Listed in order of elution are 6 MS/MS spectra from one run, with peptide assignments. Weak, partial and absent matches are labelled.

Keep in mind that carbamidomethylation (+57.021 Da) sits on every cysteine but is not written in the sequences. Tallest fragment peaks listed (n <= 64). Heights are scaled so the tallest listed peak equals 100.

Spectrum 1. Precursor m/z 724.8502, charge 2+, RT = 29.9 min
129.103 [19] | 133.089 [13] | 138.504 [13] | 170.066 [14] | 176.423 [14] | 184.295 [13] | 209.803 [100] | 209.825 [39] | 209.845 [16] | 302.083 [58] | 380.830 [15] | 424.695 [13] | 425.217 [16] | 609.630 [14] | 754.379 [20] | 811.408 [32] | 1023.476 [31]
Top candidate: none found
Measured neutral mass: 1447.686 Da

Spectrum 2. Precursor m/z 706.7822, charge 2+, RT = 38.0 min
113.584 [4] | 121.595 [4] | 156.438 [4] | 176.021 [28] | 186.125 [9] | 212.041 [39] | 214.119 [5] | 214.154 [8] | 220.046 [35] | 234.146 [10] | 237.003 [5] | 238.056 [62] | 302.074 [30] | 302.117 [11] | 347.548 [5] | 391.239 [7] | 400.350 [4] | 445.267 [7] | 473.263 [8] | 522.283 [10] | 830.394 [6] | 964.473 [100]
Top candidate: unassigned
Measured neutral mass: 1411.550 Da

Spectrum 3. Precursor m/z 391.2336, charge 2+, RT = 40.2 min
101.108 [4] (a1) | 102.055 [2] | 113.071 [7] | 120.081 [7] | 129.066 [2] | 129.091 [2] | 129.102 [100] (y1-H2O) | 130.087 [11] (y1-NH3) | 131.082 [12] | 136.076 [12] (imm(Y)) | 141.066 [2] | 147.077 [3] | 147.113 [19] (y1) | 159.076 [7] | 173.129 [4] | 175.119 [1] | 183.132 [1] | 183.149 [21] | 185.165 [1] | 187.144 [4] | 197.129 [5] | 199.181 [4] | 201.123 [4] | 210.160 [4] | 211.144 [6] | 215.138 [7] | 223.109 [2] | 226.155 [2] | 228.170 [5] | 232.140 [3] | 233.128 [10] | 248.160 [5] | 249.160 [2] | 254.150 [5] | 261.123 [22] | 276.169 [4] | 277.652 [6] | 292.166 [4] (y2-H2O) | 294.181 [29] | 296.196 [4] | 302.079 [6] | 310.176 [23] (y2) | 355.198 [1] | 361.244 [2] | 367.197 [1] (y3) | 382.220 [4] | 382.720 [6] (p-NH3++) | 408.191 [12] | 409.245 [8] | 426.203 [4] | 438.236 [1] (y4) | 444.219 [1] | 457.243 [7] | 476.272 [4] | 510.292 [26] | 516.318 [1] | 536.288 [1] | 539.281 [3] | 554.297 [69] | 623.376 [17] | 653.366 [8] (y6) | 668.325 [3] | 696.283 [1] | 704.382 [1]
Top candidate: KSKAGYK
Confidence in the match: 85%
Precursor error: +4.2 ppm
Bond coverage: 5 of 6
Measured neutral mass: 780.453 Da

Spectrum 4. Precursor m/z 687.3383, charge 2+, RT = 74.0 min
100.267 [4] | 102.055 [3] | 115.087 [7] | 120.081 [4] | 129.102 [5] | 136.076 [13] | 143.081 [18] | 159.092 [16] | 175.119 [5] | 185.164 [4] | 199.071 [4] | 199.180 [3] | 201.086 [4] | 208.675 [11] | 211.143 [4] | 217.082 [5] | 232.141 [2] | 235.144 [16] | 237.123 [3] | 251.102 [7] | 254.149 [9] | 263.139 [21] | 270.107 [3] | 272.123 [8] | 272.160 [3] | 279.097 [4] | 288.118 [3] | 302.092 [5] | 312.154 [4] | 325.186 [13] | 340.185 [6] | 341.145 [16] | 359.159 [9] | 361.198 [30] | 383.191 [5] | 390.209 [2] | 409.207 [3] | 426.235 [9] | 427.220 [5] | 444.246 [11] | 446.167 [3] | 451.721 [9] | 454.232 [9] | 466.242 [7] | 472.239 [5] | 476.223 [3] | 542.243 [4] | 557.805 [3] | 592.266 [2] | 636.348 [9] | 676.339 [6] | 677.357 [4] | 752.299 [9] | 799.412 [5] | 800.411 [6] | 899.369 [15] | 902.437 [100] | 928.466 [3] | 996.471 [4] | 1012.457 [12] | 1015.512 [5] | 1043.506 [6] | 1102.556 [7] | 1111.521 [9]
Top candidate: unidentified
Measured neutral mass: 1372.662 Da

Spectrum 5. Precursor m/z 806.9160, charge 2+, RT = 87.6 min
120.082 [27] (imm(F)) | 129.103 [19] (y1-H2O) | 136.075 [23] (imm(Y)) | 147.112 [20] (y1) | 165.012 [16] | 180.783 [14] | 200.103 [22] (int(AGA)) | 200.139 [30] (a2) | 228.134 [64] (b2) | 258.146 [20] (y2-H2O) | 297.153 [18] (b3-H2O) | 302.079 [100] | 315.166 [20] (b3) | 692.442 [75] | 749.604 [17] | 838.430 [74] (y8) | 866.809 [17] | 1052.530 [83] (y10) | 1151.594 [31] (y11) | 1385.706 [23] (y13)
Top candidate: LNSFVDVSAGAYLEK
Confidence in the match: 90%
Precursor error: +1.9 ppm
Bond coverage: 6 of 14
Measured neutral mass: 1611.817 Da

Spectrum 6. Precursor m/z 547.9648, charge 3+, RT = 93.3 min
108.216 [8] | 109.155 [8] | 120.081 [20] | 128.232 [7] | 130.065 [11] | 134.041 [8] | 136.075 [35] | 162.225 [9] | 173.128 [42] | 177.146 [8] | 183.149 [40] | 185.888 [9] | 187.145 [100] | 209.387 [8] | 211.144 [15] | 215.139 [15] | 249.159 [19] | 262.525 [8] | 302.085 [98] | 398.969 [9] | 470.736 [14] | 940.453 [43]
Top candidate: unknown
Measured neutral mass: 1640.873 Da

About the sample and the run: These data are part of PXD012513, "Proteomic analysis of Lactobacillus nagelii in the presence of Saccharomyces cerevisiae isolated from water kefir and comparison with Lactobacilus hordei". The digest was prepared with trypsin. MS instrument: Q Exactive HF | fragmentation: HCD.